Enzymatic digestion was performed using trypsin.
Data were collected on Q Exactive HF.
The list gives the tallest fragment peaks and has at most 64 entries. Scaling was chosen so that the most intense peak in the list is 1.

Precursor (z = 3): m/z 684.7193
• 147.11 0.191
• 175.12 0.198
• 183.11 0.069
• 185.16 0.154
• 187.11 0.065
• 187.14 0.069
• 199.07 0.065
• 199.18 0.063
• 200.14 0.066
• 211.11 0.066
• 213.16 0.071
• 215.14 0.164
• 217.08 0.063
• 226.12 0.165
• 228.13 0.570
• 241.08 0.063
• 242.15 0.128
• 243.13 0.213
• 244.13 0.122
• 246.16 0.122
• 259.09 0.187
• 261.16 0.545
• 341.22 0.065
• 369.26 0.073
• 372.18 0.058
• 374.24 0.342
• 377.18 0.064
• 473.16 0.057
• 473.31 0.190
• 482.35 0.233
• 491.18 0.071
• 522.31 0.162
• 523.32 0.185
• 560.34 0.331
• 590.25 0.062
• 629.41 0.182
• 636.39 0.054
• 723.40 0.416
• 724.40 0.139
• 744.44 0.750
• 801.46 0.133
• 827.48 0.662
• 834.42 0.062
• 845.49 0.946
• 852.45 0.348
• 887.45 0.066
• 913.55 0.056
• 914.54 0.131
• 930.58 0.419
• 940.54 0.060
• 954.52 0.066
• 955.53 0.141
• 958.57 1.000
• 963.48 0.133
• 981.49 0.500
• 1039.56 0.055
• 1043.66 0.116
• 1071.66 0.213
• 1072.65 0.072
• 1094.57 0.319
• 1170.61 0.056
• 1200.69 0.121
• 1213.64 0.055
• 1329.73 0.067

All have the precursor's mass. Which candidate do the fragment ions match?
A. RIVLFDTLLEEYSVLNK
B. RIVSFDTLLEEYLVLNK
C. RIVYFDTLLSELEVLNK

A

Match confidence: 0.99
Assignments: [(147.11, "y1"), (185.16, "internal IV-CO"), (187.11, "internal SV"), (187.14, "internal TL-CO"), (199.07, "internal DT-H2O"), (200.14, "internal LN-CO"), (213.16, "internal IV"), (215.14, "internal TL"), (217.08, "internal DT"), (228.13, "internal LN"), (241.08, "internal EE-H2O"), (243.13, "internal LE"), (244.13, "y2-NH3"), (259.09, "internal EE"), (261.16, "y2"), (369.26, "b3"), (372.18, "internal LEE"), (374.24, "y3"), (473.31, "y4"), (482.35, "b4"), (560.34, "y5"), (629.41, "b5"), (723.40, "y6"), (744.44, "b6"), (827.48, "b7-H2O"), (845.49, "b7"), (852.45, "y7"), (930.58, "a8"), (958.57, "b8"), (963.48, "y8-H2O"), (981.49, "y8"), (1043.66, "a9"), (1071.66, "b9"), (1094.57, "y9"), (1200.69, "b10"), (1329.73, "b11")]